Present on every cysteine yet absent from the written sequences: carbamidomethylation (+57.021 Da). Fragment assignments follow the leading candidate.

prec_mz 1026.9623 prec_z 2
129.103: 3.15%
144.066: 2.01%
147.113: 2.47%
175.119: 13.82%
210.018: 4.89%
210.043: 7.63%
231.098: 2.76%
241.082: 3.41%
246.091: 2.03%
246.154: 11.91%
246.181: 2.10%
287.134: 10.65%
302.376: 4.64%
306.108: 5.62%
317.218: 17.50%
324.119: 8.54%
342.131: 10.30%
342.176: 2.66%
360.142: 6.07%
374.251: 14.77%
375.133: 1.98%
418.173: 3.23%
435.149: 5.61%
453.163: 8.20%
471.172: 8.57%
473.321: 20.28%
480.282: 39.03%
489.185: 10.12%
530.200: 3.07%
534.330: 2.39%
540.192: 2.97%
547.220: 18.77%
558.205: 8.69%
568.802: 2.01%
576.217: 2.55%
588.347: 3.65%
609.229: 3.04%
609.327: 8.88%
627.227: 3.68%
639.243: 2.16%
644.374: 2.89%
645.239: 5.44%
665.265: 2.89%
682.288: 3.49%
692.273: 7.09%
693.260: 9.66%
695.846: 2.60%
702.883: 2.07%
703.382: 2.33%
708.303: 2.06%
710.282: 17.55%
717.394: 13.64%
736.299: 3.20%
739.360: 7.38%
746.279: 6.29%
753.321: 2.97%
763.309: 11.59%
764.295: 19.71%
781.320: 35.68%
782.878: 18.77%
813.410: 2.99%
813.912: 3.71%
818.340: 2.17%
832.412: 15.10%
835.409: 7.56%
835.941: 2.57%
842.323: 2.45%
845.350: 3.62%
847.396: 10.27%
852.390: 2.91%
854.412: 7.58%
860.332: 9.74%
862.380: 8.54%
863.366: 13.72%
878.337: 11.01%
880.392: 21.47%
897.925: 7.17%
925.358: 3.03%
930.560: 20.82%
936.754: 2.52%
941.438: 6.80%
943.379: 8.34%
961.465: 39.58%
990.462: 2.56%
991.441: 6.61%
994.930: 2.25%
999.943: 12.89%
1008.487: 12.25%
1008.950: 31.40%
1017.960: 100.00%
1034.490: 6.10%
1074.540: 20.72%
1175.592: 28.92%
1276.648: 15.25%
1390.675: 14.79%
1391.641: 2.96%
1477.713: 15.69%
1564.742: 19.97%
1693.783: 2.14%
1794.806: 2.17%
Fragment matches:
y1+: 175.119
y2+: 246.154
y3+: 374.251
y4+: 473.321
y5+: 588.347
y6+: 717.394
y7+: 832.412
y8+: 961.465
y9+: 1074.540
y10+: 1175.592
y11+: 1276.648
y12+: 1390.675
y12++: 695.846
y13+: 1477.713
y13++: 739.360
y14+: 1564.742
y14++: 782.878
y15+: 1693.783
y15++: 847.396
y16++: 897.925
y17++: 941.438
b3+: 360.142
b4+: 489.185
b5+: 576.217
b8+: 878.337
b2-H2O+: 241.082
b3-H2O+: 342.131
b4-H2O+: 471.172
b5-H2O+: 558.205
b6-H2O+: 645.239
b8-H2O+: 860.332
a1+: 144.066
a2+: 231.098
parent-H2O++: 1017.960
Candidate peptides:
1. [+42.0106]-ESTESSNTTIEDEDVKAR	0.99
Chemical formula: C81H133N23O39 | Monoisotopic mass: 2051.9131 Da | Bonds covered: 17 of 17 | Protein match: Calcium/calmodulin-dependent protein kinase type II subunit delta (CAMK2D, Q13557) | Precursor neutral mass: 2051.910 Da | Stretches of unproven order: none

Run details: Species: Homo sapiens. Conditions of this sample: material: cultured breast cancer cells. Digestion enzyme: trypsin. The data were collected using HCD fragmentation.